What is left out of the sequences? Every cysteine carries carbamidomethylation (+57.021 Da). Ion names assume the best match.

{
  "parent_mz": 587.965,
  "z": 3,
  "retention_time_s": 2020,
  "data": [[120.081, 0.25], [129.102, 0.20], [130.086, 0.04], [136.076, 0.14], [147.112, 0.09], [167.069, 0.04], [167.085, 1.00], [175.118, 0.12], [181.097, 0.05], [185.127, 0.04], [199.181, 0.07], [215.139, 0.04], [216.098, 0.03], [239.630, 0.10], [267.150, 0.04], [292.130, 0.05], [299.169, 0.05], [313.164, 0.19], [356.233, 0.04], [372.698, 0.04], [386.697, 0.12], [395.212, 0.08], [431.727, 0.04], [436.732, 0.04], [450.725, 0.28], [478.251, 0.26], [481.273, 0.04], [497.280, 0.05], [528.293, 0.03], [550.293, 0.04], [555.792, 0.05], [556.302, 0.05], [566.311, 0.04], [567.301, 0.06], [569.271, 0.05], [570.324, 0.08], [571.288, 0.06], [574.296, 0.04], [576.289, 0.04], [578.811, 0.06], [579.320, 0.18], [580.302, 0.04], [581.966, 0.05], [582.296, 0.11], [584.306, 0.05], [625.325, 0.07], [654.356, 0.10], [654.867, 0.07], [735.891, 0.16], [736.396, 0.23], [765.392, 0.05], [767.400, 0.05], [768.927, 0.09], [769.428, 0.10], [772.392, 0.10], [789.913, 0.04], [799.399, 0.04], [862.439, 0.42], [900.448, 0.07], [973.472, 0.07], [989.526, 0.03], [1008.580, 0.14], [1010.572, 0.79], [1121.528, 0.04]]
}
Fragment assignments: 147.112 [y1 +K] | 550.293 [y4 +QQF] | 765.392 [y6 +TN] | 862.439 [y7 +P] | 431.727 [y7^2] | 478.251 [b4] | 239.630 [b4^2] | 625.325 [b5 +F] | 313.164 [b5^2] | 772.392 [b6 +F] | 386.697 [b6^2] | 900.448 [b7 +Q] | 450.725 [b7^2] | 129.102 [y1-18] | 130.086 [y1-17] | 973.472 [y8-17] | 581.966 [precursor-18^3] | 582.296 [precursor-17^3] | 569.271 [internal PTNQQ] | 120.081 [immonium F]
Putative IDs:
1. RSPHFFQPTNQQFK (prob. 99%)
Theoretical neutral mass: 1760.8747 Da | From protein: THO complex subunit 1 (THOC1, Q96FV9) | Location: 503-516 | Protein's organism: Homo sapiens | Precursor neutral mass: 1760.873 Da

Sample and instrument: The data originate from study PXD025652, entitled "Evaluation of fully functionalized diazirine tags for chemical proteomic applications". Species of origin: Homo sapiens. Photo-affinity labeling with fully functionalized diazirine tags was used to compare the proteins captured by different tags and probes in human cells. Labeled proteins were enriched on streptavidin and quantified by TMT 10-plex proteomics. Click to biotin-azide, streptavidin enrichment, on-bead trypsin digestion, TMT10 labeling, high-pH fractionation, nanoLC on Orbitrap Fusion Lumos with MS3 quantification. Peptides were generated by digestion with trypsin. Instrument and fragmentation method: Orbitrap Fusion Lumos, HCD.